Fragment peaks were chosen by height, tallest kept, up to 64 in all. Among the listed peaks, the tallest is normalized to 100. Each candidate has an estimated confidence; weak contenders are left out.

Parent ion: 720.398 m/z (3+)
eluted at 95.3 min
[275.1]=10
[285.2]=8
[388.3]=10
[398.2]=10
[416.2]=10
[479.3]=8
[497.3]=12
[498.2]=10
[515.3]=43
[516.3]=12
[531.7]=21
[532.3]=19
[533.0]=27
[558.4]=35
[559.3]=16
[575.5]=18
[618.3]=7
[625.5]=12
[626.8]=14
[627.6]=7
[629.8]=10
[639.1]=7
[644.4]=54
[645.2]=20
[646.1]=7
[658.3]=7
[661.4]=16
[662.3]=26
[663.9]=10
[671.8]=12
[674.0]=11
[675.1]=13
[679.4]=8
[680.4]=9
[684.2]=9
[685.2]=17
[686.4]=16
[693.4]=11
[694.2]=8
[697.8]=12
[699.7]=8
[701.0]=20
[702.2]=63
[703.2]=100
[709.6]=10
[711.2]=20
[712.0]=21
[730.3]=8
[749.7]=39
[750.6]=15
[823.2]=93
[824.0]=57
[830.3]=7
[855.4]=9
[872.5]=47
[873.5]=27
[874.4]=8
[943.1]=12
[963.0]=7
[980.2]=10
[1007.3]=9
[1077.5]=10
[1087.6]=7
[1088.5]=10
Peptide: NSTIVFPLPIDM(diox)LQGIIGAK
Est. probability: 90%
PTMs: dioxidation on M12
Chemical formula: C98H163N23O29S
Source protein: Stomatin (STOM, P27105)
Species: Homo sapiens
Neutral mass: 2158.172 Da
Order taken from the database: N1-I4, P9-I10, D11-L13, G15-I16, G18-A19
Annotated peaks:
[275.1]=10 y3
[285.2]=8 b3-H2O
[388.3]=10 y4
[398.2]=10 b4-H2O
[416.2]=10 b4
[479.3]=8 unknown
[497.3]=12 b5-H2O
[498.2]=10 unknown
[515.3]=43 b5
[516.3]=12 b5 13C
[531.7]=21 unknown
[532.3]=19 unknown
[533.0]=27 b10-H2O 2+
[558.4]=35 y6
[559.3]=16 y6 13C
[575.5]=18 unknown
[618.3]=7 unknown
[625.5]=12 unknown
[626.8]=14 unknown
[627.6]=7 unknown
[629.8]=10 unknown
[639.1]=7 unknown
[644.4]=54 y12 2+
[645.2]=20 unknown
[646.1]=7 unknown
[658.3]=7 unknown
[661.4]=16 unknown
[662.3]=26 b6
[663.9]=10 unknown
[671.8]=12 unknown
[674.0]=11 unknown
[675.1]=13 unknown
[679.4]=8 unknown
[680.4]=9 unknown
[684.2]=9 unknown
[685.2]=17 unknown
[686.4]=16 y7
[693.4]=11 unknown
[694.2]=8 unknown
[697.8]=12 unknown
[699.7]=8 unknown
[701.0]=20 y13 2+
[702.2]=63 unknown
[703.2]=100 unknown
[709.6]=10 unknown
[711.2]=20 unknown
[712.0]=21 unknown
[730.3]=8 unknown
[749.7]=39 y14 2+
[750.6]=15 unknown
[823.2]=93 y15 2+
[824.0]=57 unknown
[830.3]=7 unknown
[855.4]=9 b8-NH3
[872.5]=47 b8 or y16 2+
[873.5]=27 unknown
[874.4]=8 unknown
[943.1]=12 b17 2+
[963.0]=7 unknown
[980.2]=10 unknown
[1007.3]=9 b19 2+
[1077.5]=10 y10
[1087.6]=7 unknown
[1088.5]=10 unknown

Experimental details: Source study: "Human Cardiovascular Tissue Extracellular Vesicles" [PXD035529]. Conditions of this sample: organism: Homo sapiens; material: carotid artery tissue extracellular vesicles. Proteins were subjected to digestion with trypsin. Spectra were recorded on Orbitrap Fusion Lumos using CID fragmentation. Expect fragment mass errors of up to 0.5 m/z.